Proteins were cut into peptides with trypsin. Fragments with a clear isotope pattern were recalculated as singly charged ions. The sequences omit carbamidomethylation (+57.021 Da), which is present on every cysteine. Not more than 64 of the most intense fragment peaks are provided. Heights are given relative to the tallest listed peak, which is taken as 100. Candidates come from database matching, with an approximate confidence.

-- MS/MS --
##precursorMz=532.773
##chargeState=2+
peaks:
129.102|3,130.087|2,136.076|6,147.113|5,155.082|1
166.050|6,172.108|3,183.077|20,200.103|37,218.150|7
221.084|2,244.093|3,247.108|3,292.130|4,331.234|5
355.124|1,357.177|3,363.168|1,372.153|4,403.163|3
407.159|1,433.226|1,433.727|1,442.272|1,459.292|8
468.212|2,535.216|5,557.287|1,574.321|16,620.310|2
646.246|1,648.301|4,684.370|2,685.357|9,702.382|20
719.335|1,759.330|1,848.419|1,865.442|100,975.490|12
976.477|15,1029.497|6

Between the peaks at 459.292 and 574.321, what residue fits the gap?
Gap 115.029: aspartate (D), residue mass 115.027.

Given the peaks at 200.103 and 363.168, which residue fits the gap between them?
A residue mass of 163.063, that of tyrosine (Y), matches the observed gap of 163.065.

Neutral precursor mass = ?
1063.531 Da = 2 × (m/z − 1.00728).

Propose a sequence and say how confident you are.
AQYQDQLAK
Estimated confidence: 0.99

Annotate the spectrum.
ion	m/z
y7	865.442
b2	200.103
b2-NH3	183.077
y6	702.382
y5	574.321
y8-NH3	976.477
y8-H2O	975.490
y6-NH3	685.357
y4	459.292
y2	218.150
imm Y	136.076
y3	331.234
y1	147.113
internal QYQD	535.216
internal QY	292.130
internal QDQ	372.153
a2	172.108
internal DQL	357.177
y1-H2O	129.102
internal QD	244.093
y1-NH3	130.087
y6-H2O	684.370
internal YQD	407.159
b3	363.168
y4-NH3	442.272
y7-NH3	848.419
y7++	433.226

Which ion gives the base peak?
m/z 865.442 represents y7, namely the last 7 residues (YQDQLAK), charge 1+.